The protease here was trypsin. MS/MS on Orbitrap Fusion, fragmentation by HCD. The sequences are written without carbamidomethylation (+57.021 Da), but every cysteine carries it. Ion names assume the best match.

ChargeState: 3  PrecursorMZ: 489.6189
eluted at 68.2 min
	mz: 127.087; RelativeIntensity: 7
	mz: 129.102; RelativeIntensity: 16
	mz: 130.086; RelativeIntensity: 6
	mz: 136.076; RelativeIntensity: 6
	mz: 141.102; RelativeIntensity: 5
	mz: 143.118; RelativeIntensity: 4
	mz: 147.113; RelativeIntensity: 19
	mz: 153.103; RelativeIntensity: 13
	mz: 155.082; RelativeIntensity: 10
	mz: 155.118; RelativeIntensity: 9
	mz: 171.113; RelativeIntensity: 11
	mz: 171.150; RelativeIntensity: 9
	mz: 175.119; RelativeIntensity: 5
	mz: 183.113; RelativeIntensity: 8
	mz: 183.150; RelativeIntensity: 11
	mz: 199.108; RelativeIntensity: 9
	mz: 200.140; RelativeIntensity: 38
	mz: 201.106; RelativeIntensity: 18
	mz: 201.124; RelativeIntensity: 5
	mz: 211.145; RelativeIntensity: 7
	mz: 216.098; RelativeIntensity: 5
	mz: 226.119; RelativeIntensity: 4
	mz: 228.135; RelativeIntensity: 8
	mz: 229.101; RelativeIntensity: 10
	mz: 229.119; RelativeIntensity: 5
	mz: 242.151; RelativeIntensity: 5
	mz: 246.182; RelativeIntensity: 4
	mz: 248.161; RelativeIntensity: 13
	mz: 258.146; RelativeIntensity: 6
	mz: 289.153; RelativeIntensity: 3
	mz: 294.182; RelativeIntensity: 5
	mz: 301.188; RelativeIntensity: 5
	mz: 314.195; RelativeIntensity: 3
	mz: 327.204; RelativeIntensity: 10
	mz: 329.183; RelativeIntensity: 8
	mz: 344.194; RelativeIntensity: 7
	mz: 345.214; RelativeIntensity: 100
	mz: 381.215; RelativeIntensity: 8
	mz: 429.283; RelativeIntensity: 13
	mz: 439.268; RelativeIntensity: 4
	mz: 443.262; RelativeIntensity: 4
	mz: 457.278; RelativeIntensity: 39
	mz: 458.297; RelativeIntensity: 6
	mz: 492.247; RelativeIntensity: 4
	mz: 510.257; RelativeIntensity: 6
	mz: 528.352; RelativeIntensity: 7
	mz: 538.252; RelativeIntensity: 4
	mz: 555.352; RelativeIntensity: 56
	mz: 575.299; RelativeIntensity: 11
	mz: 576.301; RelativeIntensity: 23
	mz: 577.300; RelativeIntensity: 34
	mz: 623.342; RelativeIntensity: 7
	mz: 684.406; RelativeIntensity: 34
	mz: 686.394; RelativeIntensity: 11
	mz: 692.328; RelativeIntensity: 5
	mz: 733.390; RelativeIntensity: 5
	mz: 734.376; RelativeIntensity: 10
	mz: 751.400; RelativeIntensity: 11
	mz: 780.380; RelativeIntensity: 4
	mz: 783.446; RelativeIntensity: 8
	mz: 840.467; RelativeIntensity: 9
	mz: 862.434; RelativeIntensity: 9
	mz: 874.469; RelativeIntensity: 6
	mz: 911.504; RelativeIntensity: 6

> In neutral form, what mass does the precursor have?
Taking the proton mass 1.00728 off the m/z and then multiplying by 3 gives 1465.835 Da.

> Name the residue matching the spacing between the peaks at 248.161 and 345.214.
The gap equals 97.053 and corresponds to proline (P), which has a residue mass of 97.053.

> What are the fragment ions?
y1 +K 147.113, y2 +T 248.161, y3 +P 345.214, y4 +L 458.297, y5 +P 555.352, y6 +M 686.394, y7 +P 783.446, y8 +G 840.467, y9 +A 911.504, b4 344.194, b5 +I 457.278, b7²⁺ +VA 314.195, b8 +G 684.406, y1-H2O 129.102, y1-NH3 130.086, y3-H2O 327.204, b2-NH3 199.108, b5-H2O 439.268, a5 429.283, int. GP-CO 127.087, int. VA-CO 143.118, int. GP 155.082, int. VA 171.113, int. PL-CO 183.150, int. PM-CO 201.106, int. PL 211.145, int. SGA 216.098, int. AGP 226.119, int. VAG 228.135, int. PM 229.101, int. GAI 242.151, int. SGAI 329.183

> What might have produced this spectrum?
KSGAIVAGPMPLPTK [99%]

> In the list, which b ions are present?
b4, b5, b7 and b8.